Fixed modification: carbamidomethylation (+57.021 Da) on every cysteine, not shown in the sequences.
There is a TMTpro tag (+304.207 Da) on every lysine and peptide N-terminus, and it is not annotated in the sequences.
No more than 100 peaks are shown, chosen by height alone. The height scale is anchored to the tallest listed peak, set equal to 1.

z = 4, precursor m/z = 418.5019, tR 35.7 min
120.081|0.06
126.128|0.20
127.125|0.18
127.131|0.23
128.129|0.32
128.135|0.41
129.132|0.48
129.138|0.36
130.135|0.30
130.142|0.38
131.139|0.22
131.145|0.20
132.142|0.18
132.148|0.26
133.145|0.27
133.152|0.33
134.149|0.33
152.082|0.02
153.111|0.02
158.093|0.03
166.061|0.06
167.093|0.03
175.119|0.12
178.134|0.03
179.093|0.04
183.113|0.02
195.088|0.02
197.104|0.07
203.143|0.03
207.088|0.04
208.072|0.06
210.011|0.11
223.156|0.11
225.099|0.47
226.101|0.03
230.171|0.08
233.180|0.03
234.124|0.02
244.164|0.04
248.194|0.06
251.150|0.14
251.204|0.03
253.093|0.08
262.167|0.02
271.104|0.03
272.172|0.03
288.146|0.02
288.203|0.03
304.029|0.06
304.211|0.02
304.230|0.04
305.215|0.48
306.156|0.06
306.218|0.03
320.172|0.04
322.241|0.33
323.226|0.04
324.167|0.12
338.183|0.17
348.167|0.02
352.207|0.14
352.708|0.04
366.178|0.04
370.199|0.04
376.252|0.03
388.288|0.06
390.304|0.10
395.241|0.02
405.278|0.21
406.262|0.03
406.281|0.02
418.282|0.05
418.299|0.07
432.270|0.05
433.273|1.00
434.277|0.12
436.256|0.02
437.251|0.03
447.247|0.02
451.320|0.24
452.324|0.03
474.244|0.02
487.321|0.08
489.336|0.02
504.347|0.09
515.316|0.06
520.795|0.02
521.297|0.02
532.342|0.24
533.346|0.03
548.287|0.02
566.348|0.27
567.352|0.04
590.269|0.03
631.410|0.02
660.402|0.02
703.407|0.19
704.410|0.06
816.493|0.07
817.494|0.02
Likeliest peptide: QVVSHLHDK - 99%
Mods: only the fixed ones
Calculated monoisotopic mass: 1669.9761 Da
Mass error: +1.4 ppm
Intensity explained: 73%
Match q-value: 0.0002
Precursor neutral mass: 1669.978 Da
Assigned peaks: y_1 = 451.320; y_2 = 566.348; y_3 = 703.407; y_3 2+ = 352.207; y_4 = 816.493; y_6 2+ = 520.795; b_1 = 433.273; b_2 = 532.342; b_3 = 631.410; b_2-NH3 = 515.316; a_1 = 405.278; a_2 = 504.347; int. VSH-H2O = 306.156; int. SHL-H2O = 320.172; int. VSH = 324.167; int. SHL = 338.183; int. LHD = 366.178; int. VSHL = 437.251; whole tag = 305.215; tag reporter = 126.128; tag reporter = 127.125; tag reporter = 127.131; tag reporter = 128.129; tag reporter = 128.135; tag reporter = 129.132; tag reporter = 129.138; tag reporter = 130.135; tag reporter = 130.142; tag reporter = 131.139; tag reporter = 131.145; tag reporter = 132.142; tag reporter = 132.148; tag reporter = 133.145; tag reporter = 133.152; tag reporter = 134.149; whole tag isotope = 306.218; y_3 2+ isotope = 352.708; a_1 isotope = 406.281; b_1 isotope = 434.277; y_1 isotope = 452.324; y_6 2+ isotope = 521.297; b_2 isotope = 533.346; y_2 isotope = 567.352; y_3 isotope = 704.410; y_4 isotope = 817.494

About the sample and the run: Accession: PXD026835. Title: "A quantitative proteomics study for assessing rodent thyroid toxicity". Material from Rattus norvegicus was analysed. Conditions of this sample: strain: Wistar (RjHan:WI), male; material: liver; fraction: 1. Proteolysis: trypsin. The peptide ions were fragmented by HCD; the mass spectrometer was Q Exactive HF.